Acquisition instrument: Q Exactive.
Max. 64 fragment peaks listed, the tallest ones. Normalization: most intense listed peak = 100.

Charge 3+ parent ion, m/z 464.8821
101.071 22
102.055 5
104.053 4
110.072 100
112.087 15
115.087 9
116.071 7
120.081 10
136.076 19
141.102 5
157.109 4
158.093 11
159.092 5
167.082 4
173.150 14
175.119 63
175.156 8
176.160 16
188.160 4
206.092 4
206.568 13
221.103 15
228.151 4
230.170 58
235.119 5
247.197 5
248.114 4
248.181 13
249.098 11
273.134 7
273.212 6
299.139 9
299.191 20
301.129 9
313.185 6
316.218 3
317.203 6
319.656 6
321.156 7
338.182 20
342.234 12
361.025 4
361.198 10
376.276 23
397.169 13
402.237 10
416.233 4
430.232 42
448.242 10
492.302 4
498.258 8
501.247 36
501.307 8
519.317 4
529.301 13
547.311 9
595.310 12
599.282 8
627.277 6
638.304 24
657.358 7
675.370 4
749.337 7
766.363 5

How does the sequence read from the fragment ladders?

In neutral form, the 3+ precursor at m/z 464.8821 has a mass of 1391.624 Da.

Start at 19.018 (water plus a proton) and follow the y series from the C-terminus:
y1 175.119: +156.101 = R
y2 338.182: +163.063 = Y
y3 501.247: +163.065 = Y
y4 638.304: +137.057 = H
y5 766.363: +128.059 = Q
MH+ - last y ion: 626.27 = an unresolved gap

Stepping through the b ions from the N-terminus, beginning from a proton (1.007):
b1 397.169: +396.162 = S(+79.97) with the terminal +229.16
b3 627.277: +230.108 = perhaps E + T, or M + V (order unknown)

Partial sequence: [+229.1629]-S[+79.9663]{230.108}QHYYR.

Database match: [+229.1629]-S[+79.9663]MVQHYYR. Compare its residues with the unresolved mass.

MV accounts for the 230.108 gap (calc. 230.109).
Its calculated mass is 1391.626 Da, and the precursor gives 1391.624.

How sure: 99%
Fragment matches: 101.071 [Q immonium], 104.053 [M immonium], 110.072 [H immonium], 112.087 [R-NH3 immonium], 136.076 [Y immonium], 157.109 [y1-H2O], 158.093 [y1-NH3], 175.119 [y1], 230.170 [whole tag], 273.134 [internal HY-CO], 301.129 [internal HY], 319.656 [y4++], 321.156 [y2-NH3], 338.182 [y2], 397.169 [b1], 430.232 [b2-H3PO4], 501.247 [y3], 529.301 [b3-H3PO4], 599.282 [a3], 627.277 [b3], 638.304 [y4], 657.358 [b4-H3PO4], 749.337 [y5-NH3], 766.363 [y5]